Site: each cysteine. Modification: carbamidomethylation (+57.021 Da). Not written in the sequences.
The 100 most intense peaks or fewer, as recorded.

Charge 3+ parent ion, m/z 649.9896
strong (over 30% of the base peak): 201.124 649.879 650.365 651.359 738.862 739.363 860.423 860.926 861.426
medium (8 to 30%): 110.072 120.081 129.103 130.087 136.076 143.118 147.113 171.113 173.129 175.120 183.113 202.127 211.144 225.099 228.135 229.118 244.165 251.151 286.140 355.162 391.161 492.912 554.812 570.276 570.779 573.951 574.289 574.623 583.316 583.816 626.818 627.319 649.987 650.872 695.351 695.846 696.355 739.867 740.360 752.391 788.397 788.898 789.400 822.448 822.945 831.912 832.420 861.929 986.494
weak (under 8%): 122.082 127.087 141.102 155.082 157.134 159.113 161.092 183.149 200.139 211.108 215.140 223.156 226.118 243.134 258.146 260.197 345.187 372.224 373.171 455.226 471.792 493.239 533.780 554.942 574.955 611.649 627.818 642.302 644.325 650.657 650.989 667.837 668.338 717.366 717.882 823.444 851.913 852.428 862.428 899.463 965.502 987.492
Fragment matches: 201.12 a2, 860.42 y15^2, 860.93 y15^2 iso1, 738.86 y12^2, 739.36 y12^2 iso1, 861.43 y15^2 iso2, 229.12 b2, 626.82 y10^2, 788.40 y13^2, 110.07 imm. H, 695.35 y11^2, 739.87 y12^2 iso2, 143.12 LG-28 internal, 861.93 y15^2 iso3, 627.32 y10^2 iso1, 695.85 y11^2 iso1, 570.28 y9^2, 574.29 y15^3 iso1, 573.95 y15^3, 788.90 y13^2 iso1, 831.91 y14^2, 175.12 y1, 574.62 y15^3 iso2, 171.11 LG internal, 136.08 imm. Y, 251.15 HL internal, 649.99 precursor^3, 832.42 y14^2 iso1, 789.40 y13^2 iso2, 202.13 a2 iso1, 225.10 SH internal, 355.16 b4-18, 286.14 b3, 570.78 y9^2 iso1, 574.96 y15^3 iso3, 611.65 y16^3, 345.19 y5^2, 211.11 b2-18, 215.14 LT internal, 627.82 y10^2 iso2, 851.91 y15-17^2, 223.16 HL-28 internal, 258.15 a3, 373.17 b4, 554.94 y14^3
Possible peptides: {"DLGSVSHLTGYETERQR": "high"}
Modifications: none
Elemental formula: C81H130N26O30
Cleavages seen: 10 of 16
Organism: Homo sapiens
Precursor neutral mass: 1946.947 Da

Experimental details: The sample material stems from Homo sapiens. The sample: method: Q Exactive, LC-MS/MS. Proteolytic enzyme: trypsin. Fragmentation was carried out by HCD.